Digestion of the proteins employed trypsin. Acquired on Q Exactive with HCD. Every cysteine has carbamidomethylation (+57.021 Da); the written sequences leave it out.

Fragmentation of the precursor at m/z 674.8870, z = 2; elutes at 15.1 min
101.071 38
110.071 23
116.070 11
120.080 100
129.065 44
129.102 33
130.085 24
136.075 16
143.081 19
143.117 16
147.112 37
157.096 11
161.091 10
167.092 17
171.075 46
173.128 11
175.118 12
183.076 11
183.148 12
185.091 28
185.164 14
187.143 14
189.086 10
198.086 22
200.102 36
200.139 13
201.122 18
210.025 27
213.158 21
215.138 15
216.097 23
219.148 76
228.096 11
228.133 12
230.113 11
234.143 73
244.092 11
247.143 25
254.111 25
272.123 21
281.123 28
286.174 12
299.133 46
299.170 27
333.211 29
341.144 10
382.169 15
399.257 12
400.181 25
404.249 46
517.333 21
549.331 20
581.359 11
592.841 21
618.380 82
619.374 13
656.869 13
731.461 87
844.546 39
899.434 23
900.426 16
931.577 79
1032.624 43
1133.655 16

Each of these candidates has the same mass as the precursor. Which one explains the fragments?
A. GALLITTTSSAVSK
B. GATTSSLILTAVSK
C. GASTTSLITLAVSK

Choose C, GASTTSLITLAVSK. b and y ions with a match: 5 for A, 10 for B and 12 for C.

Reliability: 99%
Explained peaks: {"a2": 101.07, "b2": 129.07, "y1-H2O": 129.10, "y1-NH3": 130.09, "y1": 147.11, "internal-ST-CO": 161.09, "internal-ST-H2O": 171.08, "internal-SL-CO": 173.13, "internal-IT-CO": 187.14, "internal-ST": 189.09, "b3-H2O": 198.09, "internal-SL": 201.12, "internal-IT": 215.14, "b3": 216.10, "y2": 234.14, "internal-TLA": 286.17, "b4-H2O": 299.13, "y3": 333.21, "internal-ITLA": 399.26, "b5-H2O": 400.18, "y4": 404.25, "y5": 517.33, "y6": 618.38, "y7": 731.46, "y8": 844.55, "y9": 931.58, "y10": 1032.62}